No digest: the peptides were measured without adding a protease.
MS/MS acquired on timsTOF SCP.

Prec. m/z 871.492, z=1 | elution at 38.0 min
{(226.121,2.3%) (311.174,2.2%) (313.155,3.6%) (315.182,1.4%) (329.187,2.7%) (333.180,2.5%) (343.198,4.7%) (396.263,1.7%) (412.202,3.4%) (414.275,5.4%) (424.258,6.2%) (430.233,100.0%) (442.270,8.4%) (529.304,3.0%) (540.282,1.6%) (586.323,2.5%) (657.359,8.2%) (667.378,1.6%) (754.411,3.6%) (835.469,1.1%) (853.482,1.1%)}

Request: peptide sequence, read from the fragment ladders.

The neutral mass calculated from the precursor m/z 871.492 and charge 1+ is 870.485 Da.

From the C-terminus, the y series, with water plus one proton (19.018) as its origin:
y? 333.180: +314.162 = a gap, perhaps K + W
y? 430.233: +97.053 = P
y? 529.304: +99.071 = V
y? 586.323: +57.019 = G
y? 657.359: +71.036 = A
Final y -> MH+: 214.13 = a gap, perhaps L/I + T

We read the b series from the N-terminus, starting from a proton (1.007):
b? 343.198: +342.191 = a gap, perhaps R + W
b? 442.270: +99.072 = V
b? 667.378: +225.108 = a gap, perhaps P + Q
b? 754.411: +87.033 = S
Last b ion to whole peptide (MH+, less water): 99.07 = V

Joining the ladders at b 667.378 and y 333.180: 128.06 = Q

These singly charged ions give only part of the sequence: [gap 214.13]AGVPQSV.

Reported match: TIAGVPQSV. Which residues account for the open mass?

Gap 214.13 -> TI (214.132)
Its calculated mass is 870.481 Da, and the precursor gives 870.485.

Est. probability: 0.99
Ions assigned:
226.121 int(PQ)
313.155 int(PQS)
333.180 y3
343.198 b4
414.275 a5
424.258 b5-H2O
430.233 y4
442.270 b5
529.304 y5
586.323 y6
657.359 y7
667.378 b7
754.411 b8
853.482 p-H2O